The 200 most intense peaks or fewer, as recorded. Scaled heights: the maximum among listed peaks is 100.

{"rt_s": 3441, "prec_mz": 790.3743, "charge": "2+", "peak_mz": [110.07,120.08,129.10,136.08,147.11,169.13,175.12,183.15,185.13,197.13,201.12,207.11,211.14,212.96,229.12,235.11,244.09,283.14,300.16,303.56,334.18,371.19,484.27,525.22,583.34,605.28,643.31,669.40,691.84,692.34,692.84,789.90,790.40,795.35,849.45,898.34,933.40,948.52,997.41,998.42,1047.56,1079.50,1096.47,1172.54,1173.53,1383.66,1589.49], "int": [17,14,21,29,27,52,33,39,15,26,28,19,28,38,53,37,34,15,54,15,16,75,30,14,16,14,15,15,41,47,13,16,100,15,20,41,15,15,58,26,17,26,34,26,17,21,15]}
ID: DIAALVVDNGSGM[+15.9949]C[+71.0371]K (prob. 0.99)
Elemental formula: C64H110N18O24S2
Theoretical neutral mass: 1578.7382 Da
Backbone bonds with an ion: 8 of 14
Taxon: Bos taurus
Specificity: one end was not made by the enzyme
Ion assignments:
| m/z | ion |
|---|---|
| 129.10 | y1-H2O |
| 147.11 | y1 |
| 201.12 | a2 |
| 229.12 | b2 |
| 300.16 | b3 |
| 371.19 | b4 |
| 484.27 | b5 |
| 525.22 | y4 |
| 583.34 | b6 |
| 605.28 | y11(2+) |
| 898.34 | y8 |
| 997.41 | y9 |
| 1096.47 | y10 |

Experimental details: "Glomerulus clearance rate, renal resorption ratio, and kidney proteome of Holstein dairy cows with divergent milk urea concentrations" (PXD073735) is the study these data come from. Species of origin: Bos taurus. Proteins were digested with trypsin. Analysis was carried out on Q Exactive HF.